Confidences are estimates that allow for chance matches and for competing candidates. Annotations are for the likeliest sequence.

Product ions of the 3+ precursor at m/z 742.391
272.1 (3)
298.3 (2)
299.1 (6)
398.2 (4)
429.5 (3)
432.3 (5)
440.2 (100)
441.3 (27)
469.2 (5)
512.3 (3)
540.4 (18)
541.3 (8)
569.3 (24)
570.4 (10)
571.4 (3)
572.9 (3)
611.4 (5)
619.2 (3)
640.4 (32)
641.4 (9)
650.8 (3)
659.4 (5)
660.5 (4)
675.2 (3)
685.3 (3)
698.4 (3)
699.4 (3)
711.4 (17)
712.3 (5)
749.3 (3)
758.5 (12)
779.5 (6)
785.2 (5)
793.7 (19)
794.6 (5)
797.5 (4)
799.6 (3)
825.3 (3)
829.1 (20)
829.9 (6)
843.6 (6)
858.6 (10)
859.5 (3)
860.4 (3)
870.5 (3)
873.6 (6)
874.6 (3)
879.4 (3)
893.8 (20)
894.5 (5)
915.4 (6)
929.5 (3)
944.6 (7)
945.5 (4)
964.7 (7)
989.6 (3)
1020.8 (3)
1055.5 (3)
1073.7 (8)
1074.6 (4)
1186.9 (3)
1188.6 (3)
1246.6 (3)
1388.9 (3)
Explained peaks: 299.1 [b3+]; 398.2 [b4+]; 440.2 [y4+]; 441.3 [y4+ isotope]; 469.2 [b5+]; 512.3 [a6+]; 540.4 [b6+]; 541.3 [b6+ isotope]; 569.3 [y5+]; 570.4 [y5+ isotope]; 640.4 [y6+]; 641.4 [y6+ isotope]; 698.4 [b8+]; 711.4 [y7+]; 712.3 [y7+ isotope]; 779.5 [b9-H2O+]; 793.7 [b16++]; 797.5 [b9+]; 829.1 [b17++]; 843.6 [y16++]; 858.6 [y8+]; 859.5 [y8+ isotope]; 893.8 [b18++]; 929.5 [y9+]; 1020.8 [y20++]
First choice: GQIVAAGTVEQLEAFAAEPPAR (0.99)
PTMs: none; Elemental formula: C98H157N27O32; Monoisotopic mass: 2224.1488 Da; Intensity explained: 70%; Backbone bonds with an ion: 13 of 21; Neutral mass: 2224.151 Da

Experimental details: Species of origin: Cutibacterium granulosum DSM 20700. Peptides were produced with trypsin as the protease. Instrument = Orbitrap Fusion Lumos; fragmentation = CID. Fragment masses are of low resolution, good to about 0.5 m/z.